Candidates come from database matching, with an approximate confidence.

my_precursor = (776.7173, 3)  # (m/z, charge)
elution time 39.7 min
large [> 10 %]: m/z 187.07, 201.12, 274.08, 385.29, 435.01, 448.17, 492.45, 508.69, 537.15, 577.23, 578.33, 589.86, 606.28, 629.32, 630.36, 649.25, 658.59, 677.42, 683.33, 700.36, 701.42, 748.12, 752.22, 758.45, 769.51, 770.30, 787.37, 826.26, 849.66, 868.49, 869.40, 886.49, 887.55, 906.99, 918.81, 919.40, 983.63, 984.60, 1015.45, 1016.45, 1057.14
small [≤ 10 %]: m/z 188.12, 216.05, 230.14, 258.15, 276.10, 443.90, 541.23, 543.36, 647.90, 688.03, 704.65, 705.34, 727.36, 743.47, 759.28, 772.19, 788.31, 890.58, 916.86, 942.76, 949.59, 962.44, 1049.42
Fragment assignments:
758.45  y6
886.49  y7
443.90  y7++
983.63  y8
492.45  y8++
849.66  y14++
942.76  y16++
1057.14  y18++
216.05  b2
868.49  y7-H2O
906.99  y15++ or b16++
759.28  y6 isotope
984.60  y8 isotope
Call: NTNDAN[+0.9840]SC[+57.0215]QIIIPQNQVNRK (uncertain, 45%); or NTNDANSC[+57.0215]Q[+0.9840]IIIPQNQVNRK (outside chance, 10%); or another sequence or form (uncertain, 45%)

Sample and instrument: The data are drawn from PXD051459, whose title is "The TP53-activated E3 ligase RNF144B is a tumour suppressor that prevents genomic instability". The origin of the sample is Mus musculus. Sample conditions: material: oncogene-expressing (E1A, HRas G12V) mouse embryonic fibroblasts; genotype: control shRNA (Renilla); medium: DMEM with 10% FBS. Protein cleavage by trypsin. Setup: Orbitrap Eclipse, HCD. Low-resolution MS/MS; allow 0.5 m/z on fragment masses.